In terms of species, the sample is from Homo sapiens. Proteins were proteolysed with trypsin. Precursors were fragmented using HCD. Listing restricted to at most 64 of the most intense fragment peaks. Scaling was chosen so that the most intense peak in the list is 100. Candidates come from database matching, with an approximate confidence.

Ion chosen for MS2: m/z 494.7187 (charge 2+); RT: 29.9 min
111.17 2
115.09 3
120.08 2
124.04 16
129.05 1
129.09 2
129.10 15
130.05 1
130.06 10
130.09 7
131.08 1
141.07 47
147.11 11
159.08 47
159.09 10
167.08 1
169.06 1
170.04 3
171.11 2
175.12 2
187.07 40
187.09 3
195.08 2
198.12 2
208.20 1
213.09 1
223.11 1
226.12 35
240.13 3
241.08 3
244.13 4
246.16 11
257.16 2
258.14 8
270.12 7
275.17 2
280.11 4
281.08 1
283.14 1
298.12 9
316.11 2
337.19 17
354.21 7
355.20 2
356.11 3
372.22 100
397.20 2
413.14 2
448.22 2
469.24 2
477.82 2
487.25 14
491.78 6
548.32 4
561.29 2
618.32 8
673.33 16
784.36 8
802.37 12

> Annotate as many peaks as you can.
147.11 -> y1+ +K | 275.17 -> y2+ +Q | 372.22 -> y3+ +P | 487.25 -> y4+ +D | 244.13 -> y4++ | 673.33 -> y5+ +W | 802.37 -> y6+ +E | 187.07 -> b2+ +GE | 316.11 -> b3+ +E | 129.10 -> y1-H2O+ | 130.09 -> y1-NH3+ | 257.16 -> y2-H2O+ | 258.14 -> y2-NH3+ | 354.21 -> y3-H2O+ | 355.20 -> y3-NH3+ | 469.24 -> y4-H2O+ | 784.36 -> y6-H2O+ | 169.06 -> b2-H2O+ | 159.08 -> a2+ | 198.12 -> internal-PQ-CO | 213.09 -> internal-DP | 226.12 -> internal-PQ | 159.09 -> immonium W

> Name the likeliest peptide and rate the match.
1) GEEWDPQK (very high)

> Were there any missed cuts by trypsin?
Missed cleavages: none.

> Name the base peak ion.
Ion: y3+. m/z: 372.22. Corresponds to the last 3 residues (PQK), charge 1+.